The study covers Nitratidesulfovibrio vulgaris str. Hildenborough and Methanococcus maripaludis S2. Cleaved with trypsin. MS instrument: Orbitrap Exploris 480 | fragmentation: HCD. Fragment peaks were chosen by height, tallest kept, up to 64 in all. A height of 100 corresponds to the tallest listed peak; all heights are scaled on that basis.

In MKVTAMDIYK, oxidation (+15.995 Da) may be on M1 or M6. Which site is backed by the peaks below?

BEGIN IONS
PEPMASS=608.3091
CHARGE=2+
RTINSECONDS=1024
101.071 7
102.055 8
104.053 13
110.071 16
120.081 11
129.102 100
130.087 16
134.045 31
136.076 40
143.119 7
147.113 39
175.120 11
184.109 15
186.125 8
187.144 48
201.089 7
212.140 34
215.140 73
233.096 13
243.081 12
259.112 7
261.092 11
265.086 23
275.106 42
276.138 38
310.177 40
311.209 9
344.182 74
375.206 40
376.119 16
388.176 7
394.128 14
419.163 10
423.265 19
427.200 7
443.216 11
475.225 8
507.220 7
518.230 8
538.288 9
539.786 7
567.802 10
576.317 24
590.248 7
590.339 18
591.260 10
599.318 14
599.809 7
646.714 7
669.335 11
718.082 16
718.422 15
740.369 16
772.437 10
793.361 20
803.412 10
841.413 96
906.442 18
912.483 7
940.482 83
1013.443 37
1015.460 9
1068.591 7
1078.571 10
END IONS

Localization to M1 is in line with b3 at 375.206, y7 at 841.413 and y8 at 940.482; localization to M6 is not. The modification is placed on M1, which gives M[Oxidation]KVTAMDIYK.

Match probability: 99%
Peaks accounted for: {"104.05": "immonium M", "129.10": "y1-H2O", "130.09": "y1-NH3", "136.08": "immonium Y", "147.11": "y1", "212.14": "b2-CH4SO", "259.11": "b2-NH3", "276.14": "b2", "310.18": "y2", "311.21": "b3-CH4SO", "375.21": "b3", "388.18": "b7-H2O++", "419.16": "internal-TAMD", "423.27": "y3", "538.29": "y4", "669.34": "y5", "740.37": "y6", "793.36": "b7", "841.41": "y7", "906.44": "b8", "940.48": "y8"}